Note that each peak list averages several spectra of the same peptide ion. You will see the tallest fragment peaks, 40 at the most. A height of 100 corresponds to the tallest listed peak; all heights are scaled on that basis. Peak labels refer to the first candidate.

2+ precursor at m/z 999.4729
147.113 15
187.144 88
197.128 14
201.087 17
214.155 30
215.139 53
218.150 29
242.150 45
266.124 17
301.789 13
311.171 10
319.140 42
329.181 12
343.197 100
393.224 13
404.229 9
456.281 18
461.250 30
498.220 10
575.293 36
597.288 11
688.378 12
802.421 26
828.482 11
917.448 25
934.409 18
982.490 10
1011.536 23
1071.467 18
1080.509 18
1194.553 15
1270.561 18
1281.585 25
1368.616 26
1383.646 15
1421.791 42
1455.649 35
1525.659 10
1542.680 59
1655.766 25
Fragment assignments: y2 +HY at 319.140 | y8 at 934.409 | y9 +H at 1071.467 | y11 +AQ at 1270.561 | y12 +L at 1383.646 | b2 +EA at 201.087 | b5-H2O at 498.220 | b6-H2O at 597.288
Putative peptide: EAVESVLAQHGLADC[Carbamidomethyl]VHY
Estimated confidence: 90%
Modifications: carbamidomethylation on C15
Theoretical neutral mass: 1996.9313 Da
Bond coverage: 6 of 17
From protein: Phosphoribosylformylglycinamidine synthase (purL, P15254)
Organism: Escherichia coli
Order taken from the database: E1-A2, V3-V6, A8-Q9, G11-V16, H17-Y18

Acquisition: The sample was sourced from Escherichia coli. Ion dissociation was performed by HCD.